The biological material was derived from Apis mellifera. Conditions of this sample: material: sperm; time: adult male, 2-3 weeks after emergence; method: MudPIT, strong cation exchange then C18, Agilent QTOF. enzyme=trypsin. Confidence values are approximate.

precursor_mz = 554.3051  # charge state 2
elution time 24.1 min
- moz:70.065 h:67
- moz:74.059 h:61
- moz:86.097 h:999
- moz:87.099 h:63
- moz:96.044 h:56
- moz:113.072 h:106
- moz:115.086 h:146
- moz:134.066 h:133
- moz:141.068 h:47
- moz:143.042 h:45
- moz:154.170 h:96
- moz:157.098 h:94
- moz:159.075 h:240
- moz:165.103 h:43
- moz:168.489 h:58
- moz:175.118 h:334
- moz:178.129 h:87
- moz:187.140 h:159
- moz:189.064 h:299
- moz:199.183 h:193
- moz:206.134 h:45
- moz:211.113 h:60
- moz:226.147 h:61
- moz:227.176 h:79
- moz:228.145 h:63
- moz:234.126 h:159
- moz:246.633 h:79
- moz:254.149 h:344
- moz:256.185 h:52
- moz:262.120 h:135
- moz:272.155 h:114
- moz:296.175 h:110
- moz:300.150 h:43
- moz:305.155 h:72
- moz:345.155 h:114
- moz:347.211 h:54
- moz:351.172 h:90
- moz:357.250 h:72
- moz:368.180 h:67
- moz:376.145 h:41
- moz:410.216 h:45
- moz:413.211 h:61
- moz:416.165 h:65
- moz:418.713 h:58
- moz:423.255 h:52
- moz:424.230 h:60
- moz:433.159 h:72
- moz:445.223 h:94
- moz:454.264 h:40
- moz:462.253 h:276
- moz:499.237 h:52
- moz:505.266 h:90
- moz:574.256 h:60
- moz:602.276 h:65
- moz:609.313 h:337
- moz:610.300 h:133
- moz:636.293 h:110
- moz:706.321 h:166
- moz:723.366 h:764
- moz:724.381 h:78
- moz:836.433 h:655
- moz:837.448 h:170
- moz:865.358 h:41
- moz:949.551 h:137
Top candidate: GTLLNFMGVR
Certainty: 0.99
Competing matches: none in contention
Modified residues: none; Elemental formula: C49H82N14O13S; Error: +4.5 ppm; Explained intensity: 68%; Backbone bonds with an ion: 6 of 9; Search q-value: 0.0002; Protein match: Amine oxidase (LOC725007, A0A7M7IS24); Location: 138-147; Precursor neutral mass: 1106.596 Da; Order taken from the database: G1-T2, M7-V9
Peak identities:
74.059: immonium T
86.097: immonium L/I
87.099: immonium L/I isotope
141.068: b2-H2O
157.098: int. GV
159.075: b2
175.118: y1
189.064: int. MG
199.183: int. LL-CO
227.176: int. LL
234.126: int. NF-CO
254.149: b3-H2O
262.120: int. NF
272.155: b3
305.155: y5++
410.216: y7-NH3++
418.713: y7++
445.223: y4-NH3
462.253: y4
609.313: y5
706.321: y6-NH3
723.366: y6
724.381: y6 isotope
836.433: y7
837.448: y7 isotope
949.551: y8